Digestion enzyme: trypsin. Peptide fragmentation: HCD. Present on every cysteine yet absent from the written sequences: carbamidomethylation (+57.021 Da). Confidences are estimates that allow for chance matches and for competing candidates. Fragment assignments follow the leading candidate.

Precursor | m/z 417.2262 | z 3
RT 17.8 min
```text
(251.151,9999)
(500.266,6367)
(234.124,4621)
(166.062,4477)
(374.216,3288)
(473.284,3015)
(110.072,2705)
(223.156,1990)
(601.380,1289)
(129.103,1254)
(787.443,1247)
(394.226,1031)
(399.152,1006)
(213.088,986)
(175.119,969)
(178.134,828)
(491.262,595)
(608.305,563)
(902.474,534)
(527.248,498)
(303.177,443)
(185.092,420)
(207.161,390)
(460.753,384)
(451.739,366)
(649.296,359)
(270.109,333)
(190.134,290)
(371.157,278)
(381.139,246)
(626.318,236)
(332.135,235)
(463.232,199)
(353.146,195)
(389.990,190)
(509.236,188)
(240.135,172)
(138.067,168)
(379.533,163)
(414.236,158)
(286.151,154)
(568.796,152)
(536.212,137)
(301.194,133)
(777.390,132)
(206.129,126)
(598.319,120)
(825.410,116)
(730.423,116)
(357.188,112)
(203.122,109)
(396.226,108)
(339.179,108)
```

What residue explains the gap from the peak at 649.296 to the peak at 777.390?
The match is lysine (K): gap 128.094, residue mass 128.095.

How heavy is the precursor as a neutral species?
Neutral mass: 1248.657 Da; formula: (m/z − 1.00728) × 3.

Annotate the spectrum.
175.119: y1 +R; 303.177: y2 +Q; 374.216: y3 +A; 473.284: y4 +V; 601.380: y5 +K; 301.194: y5(2+); 730.423: y6 +E; 787.443: y7 +G; 394.226: y7(2+); 902.474: y8 +D; 451.739: y8(2+); 500.266: y9(2+) +P; 568.796: y10(2+) +H; 379.533: y10(3+); 251.151: b2 +IH; 463.232: b4 +PD; 649.296: b6 +GE; 777.390: b7 +K; 286.151: y2-NH3; 357.188: y3-NH3; 491.262: y9-H2O(2+); 223.156: a2; 185.092: int PD-CO; 213.088: int PD; 270.109: int PDG; 399.152: int PDGE; 414.236: int GEKV; 527.248: int PDGEK; 626.318: int PDGEKV; 110.072: imm. H

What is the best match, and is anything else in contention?
IHPDGEKVAQR 99%